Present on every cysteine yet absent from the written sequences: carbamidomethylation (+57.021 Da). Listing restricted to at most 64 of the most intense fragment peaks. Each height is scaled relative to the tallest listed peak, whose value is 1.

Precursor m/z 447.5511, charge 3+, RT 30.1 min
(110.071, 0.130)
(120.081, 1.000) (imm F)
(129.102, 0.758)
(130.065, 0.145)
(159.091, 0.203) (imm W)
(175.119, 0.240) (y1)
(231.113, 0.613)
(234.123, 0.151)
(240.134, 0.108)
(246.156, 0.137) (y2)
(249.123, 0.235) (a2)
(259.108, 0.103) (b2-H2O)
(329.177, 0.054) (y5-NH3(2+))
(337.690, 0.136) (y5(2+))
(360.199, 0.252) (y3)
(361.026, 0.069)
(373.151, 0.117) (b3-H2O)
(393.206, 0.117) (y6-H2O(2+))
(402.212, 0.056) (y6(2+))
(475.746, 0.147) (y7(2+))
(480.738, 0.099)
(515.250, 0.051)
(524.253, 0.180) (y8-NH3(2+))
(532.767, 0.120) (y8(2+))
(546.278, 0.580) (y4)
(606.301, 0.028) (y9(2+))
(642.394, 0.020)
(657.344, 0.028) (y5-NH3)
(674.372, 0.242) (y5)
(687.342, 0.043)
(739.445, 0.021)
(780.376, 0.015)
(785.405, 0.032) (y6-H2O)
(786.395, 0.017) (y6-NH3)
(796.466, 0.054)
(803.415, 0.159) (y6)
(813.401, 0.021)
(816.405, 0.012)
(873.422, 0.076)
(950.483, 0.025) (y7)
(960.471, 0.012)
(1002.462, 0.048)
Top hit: EFNFEKWNAR
Estimated confidence: 99%
Competing matches: none close
Mods: none
Elemental formula: C62H85N17O17
Monoisotopic mass: 1339.6309 Da
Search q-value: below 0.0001
Source protein: General transcription factor II-I (GTF2I, P78347)
Location: 348-357
Species: Homo sapiens
Observed mass: 1339.631 Da

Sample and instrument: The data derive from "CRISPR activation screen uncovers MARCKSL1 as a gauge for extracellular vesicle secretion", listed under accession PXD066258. Material from Homo sapiens was analysed. The enzyme used for digestion was trypsin. Fragmentation = HCD.